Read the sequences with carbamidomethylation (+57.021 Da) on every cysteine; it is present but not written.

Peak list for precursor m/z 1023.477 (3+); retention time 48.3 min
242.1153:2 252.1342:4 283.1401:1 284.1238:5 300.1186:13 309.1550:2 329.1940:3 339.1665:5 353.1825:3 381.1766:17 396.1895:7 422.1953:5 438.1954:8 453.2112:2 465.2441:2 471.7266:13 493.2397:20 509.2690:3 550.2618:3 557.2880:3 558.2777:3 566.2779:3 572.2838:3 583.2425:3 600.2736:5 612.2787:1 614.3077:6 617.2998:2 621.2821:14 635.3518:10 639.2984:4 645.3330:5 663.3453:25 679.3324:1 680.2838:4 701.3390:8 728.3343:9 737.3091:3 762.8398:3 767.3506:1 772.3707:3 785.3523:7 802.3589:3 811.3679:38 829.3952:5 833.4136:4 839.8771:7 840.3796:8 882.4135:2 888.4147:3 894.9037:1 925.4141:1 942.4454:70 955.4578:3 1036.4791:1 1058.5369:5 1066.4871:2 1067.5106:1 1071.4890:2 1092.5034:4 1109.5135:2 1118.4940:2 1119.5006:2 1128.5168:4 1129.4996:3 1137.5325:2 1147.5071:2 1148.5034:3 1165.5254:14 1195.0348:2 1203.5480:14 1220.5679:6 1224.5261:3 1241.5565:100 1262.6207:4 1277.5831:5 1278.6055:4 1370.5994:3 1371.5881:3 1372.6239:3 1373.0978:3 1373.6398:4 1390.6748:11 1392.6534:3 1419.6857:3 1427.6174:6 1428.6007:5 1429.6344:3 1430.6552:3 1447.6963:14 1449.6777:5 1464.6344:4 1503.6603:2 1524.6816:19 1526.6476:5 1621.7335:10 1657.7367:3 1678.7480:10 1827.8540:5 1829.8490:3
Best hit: GLPGPP(+15.99)GAP(+15.99)GPQGFQGPPGEP(+15.99)GEP(+15.99)GASGPMGPR (55%); alternatively GLP(+15.99)GPPGAP(+15.99)GPQGFQGPPGEP(+15.99)GEP(+15.99)GASGPMGPR (15%)
These differ only in where the modification sits.
Assignments (top candidate): 242.1153 is P(+15.99)GA internal; 252.1342 is PGP internal; 283.1401 is GPQ internal; 284.1238 is PGE internal; 300.1186 is GEP(+15.99) internal; 309.1550 is GPPG internal; 329.1940 is y3; 339.1665 is PP(+15.99)GA internal; 381.1766 is PPGE internal; 396.1895 is P(+15.99)GPQ internal; 453.2112 is P(+15.99)GPQG internal; 471.7266 is y10++; 493.2397 is PGPP(+15.99)GA internal; 557.2880 is y5; 600.2736 is P(+15.99)GPQGF internal; 612.2787 is y13-H2O++; 614.3077 is y6; 621.2821 is y13++; 635.3518 is a8; 645.3330 is b8-H2O; 663.3453 is b8; 701.3390 is y7; 762.8398 is y16++; 772.3707 is y8; 802.3589 is y17-H2O++; 811.3679 is y17++; 829.3952 is y9; 833.4136 is b10; 839.8771 is y18++; 840.3796 is y18++ M+1; 894.9037 is y19-H2O++; 925.4141 is y10-NH3; 942.4454 is y10; 1058.5369 is b12; 1071.4890 is y11; 1109.5135 is y23-H2O++; 1128.5168 is y12; 1195.0348 is y25-NH3++; 1203.5480 is y25++; 1224.5261 is y13-NH3; 1241.5565 is y13; 1262.6207 is b14; 1370.5994 is y14; 1372.6239 is y29++; 1373.6398 is b15-NH3; 1390.6748 is b15; 1427.6174 is y15; 1430.6552 is b16-NH3; 1447.6963 is b16; 1524.6816 is y16; 1621.7335 is y17; 1678.7480 is y18; 1827.8540 is b20

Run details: The sample was obtained from Homo sapiens. The sample: material: dermis (de-epithelialized skin); extract: 4 M guanidine hydrochloride (integral ECM fraction). Enzymatic digestion was performed using trypsin. For these measurements the instrument was Q Exactive.